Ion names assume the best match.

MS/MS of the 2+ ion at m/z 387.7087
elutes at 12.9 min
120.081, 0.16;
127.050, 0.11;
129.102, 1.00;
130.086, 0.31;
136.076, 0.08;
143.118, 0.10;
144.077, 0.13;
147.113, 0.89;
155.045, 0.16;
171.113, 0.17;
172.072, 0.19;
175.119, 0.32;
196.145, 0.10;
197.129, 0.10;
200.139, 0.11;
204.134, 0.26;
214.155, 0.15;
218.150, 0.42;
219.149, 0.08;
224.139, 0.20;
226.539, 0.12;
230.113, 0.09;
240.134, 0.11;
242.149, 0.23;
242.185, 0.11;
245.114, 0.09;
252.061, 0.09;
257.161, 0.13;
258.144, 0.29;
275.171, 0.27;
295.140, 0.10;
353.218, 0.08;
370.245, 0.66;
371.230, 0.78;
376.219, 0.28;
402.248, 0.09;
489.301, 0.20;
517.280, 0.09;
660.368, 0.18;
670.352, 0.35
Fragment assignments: 129.102 is y1-H2O, 147.113 is y1, 130.086 is y1-NH3, 258.144 is y2-NH3, 376.219 is y3, 275.171 is y2, 489.301 is y4, 172.072 is b2, 660.368 is y6, 155.045 is b2-NH3, 144.077 is a2, 257.161 is y2-H2O
Proposed peptides:
1. NGNLTQK [0.99]
Intensity explained: 43%
Bonds covered: 6 of 6
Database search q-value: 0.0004
Species: Fervidobacterium pennivorans
Order not shown by the fragments: none

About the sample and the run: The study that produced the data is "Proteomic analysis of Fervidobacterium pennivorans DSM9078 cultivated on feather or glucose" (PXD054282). Organism of origin: Fervidobacterium pennivorans DSM 9078. Experimental condition: strain: DSM 9078; genome: CP003260. Proteolysis: trypsin. For these measurements the instrument was Orbitrap Exploris 480.